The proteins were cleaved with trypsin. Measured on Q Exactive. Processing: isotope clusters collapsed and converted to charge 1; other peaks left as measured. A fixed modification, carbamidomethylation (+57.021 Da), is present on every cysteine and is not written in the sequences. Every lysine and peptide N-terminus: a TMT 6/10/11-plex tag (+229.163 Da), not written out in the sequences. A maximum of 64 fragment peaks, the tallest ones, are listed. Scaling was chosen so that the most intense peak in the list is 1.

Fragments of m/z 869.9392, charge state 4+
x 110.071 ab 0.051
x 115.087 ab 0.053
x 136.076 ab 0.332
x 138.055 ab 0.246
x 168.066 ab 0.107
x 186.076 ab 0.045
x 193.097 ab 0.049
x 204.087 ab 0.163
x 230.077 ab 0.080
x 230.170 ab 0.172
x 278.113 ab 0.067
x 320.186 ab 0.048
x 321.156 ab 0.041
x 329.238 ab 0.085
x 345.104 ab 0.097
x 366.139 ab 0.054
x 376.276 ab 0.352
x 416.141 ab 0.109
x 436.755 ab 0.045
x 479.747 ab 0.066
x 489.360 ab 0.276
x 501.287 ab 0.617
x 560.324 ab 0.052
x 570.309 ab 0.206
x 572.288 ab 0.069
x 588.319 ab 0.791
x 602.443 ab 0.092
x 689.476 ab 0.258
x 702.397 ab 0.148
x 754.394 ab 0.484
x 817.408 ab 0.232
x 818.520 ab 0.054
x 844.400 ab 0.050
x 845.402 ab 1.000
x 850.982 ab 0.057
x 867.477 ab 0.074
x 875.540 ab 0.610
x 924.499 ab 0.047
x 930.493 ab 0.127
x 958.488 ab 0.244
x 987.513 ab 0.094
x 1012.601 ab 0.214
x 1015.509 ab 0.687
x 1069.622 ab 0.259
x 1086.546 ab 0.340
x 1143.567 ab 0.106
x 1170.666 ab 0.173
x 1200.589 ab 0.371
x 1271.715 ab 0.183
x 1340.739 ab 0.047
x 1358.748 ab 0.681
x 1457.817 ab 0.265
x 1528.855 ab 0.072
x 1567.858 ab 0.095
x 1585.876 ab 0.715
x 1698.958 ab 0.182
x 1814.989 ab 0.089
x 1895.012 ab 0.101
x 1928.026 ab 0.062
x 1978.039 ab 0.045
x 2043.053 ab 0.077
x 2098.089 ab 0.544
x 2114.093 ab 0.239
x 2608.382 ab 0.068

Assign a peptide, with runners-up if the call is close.
VGDSPCLGAGGYADNDIGAVSTTGHGESILK
Match confidence: very strong

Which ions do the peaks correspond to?
imm. H: 110.071
imm. Y: 136.076
int DN: 230.077
tag ion: 230.170
int GGY: 278.113
b1: 329.238
int DND: 345.104
y1: 376.276
int ADND: 416.141
y2: 489.360
b3: 501.287
a4: 560.324
b4-H2O: 570.309
b4: 588.319
y3: 602.443
y4: 689.476
a6: 817.408
y5: 818.520
b6: 845.402
y6: 875.540
a7: 930.493
b7: 958.488
a8: 987.513
y7: 1012.601
b8: 1015.509
y8: 1069.622
b9: 1086.546
b10: 1143.567
y9: 1170.666
b11: 1200.589
y10: 1271.715
y11-H2O: 1340.739
y11: 1358.748
y12: 1457.817
y13: 1528.855
y14-H2O: 1567.858
y14: 1585.876
y15: 1698.958
y17: 1928.026
y18: 2043.053
y19: 2114.093